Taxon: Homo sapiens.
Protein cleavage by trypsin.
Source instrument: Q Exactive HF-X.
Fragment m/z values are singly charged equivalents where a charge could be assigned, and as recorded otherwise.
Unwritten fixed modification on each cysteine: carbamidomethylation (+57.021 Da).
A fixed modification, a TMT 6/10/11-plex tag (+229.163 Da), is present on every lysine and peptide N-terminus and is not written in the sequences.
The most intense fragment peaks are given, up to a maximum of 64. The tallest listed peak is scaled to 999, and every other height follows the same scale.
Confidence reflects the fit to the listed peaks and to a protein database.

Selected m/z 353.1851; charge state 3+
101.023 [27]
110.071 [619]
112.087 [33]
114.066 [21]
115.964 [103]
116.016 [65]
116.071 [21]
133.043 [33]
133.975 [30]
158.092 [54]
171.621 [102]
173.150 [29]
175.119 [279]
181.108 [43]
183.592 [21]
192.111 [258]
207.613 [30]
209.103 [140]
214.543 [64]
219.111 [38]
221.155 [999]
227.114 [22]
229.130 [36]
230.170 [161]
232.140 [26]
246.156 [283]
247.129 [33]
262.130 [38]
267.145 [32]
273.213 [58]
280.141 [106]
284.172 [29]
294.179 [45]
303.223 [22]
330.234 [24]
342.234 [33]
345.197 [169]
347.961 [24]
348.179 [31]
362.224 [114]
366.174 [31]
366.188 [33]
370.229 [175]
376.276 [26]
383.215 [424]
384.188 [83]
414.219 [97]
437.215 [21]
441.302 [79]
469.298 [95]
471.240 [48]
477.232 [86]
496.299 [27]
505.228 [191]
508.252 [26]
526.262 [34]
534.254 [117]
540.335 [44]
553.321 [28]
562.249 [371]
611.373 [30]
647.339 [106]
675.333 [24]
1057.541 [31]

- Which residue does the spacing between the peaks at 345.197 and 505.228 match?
  The step is 160.031; cysteine (C) with carbamidomethylation has residue mass 160.031 and matches it.

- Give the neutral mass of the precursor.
  1056.533 Da, found by subtracting 1.00728 from the m/z and multiplying the difference by 3.

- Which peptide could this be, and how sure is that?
  DCGIHAR
How sure: firm, 99%
Also possible: -

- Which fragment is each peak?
  110.071 -> imm H, 383.215 -> y(3), 562.249 -> b(3), 246.156 -> y(2), 175.119 -> y(1), 192.111 -> y(3)^2, 505.228 -> b(2), 345.197 -> b(1), 230.170 -> whole tag, 209.103 -> int HA, 534.254 -> a(3), 647.339 -> a(4), 477.232 -> a(2), 158.092 -> y(1)-17, 181.108 -> int HA-28, 229.130 -> y(2)-17, 133.043 -> imm C(cam), 366.188 -> y(3)-17, 112.087 -> imm R-17, 1057.541 -> prec, 553.321 -> y(5), 496.299 -> y(4), 675.333 -> b(4)